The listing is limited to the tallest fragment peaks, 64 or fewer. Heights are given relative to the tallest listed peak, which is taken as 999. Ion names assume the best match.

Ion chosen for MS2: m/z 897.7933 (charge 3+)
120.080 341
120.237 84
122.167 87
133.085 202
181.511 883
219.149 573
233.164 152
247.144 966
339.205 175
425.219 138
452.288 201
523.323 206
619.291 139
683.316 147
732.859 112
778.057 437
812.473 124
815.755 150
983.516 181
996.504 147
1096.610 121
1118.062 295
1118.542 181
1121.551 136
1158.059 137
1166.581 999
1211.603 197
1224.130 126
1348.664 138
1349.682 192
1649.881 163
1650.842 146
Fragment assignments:
* 425.219 = y(3)
* 983.516 = y(8)
* 1096.610 = y(9)
* 1211.603 = y(10)
* 1348.664 = y(11)
* 996.504 = y(17)^2+
* 1118.062 = y(19)^2+
* 1166.581 = y(20)^2+
* 778.057 = y(20)^3+
* 815.755 = y(21)^3+
* 247.144 = b(2)
* 1158.059 = y(20)-NH3^2+
* 219.149 = a(2)
* 683.316 = PGWDNI internal
* 120.080 = F immonium
Rank 1: VFLPGWDNISTLHDLLMSQVMFK
Confidence: 0.90
Lower-ranked matches: -
Molecular formula: C125H191N29O33S2; Calculated monoisotopic mass: 2690.3601 Da; Error: -0.7 ppm; Cleavages seen: 9 of 22; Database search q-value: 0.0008; Observed mass: 2690.358 Da; Specificity: one end was not made by the enzyme

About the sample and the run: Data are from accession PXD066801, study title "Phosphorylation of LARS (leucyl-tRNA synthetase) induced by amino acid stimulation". Material from Homo sapiens was analysed. Recorded for this sample: strain: HEK293T; material: cells; genotype: overexpression of FLAG-tagged LARS; extract: anti-FLAG affinity purification, in-gel digest of LARS band. Proteins were cut into peptides with trypsin. Measured on Orbitrap Eclipse.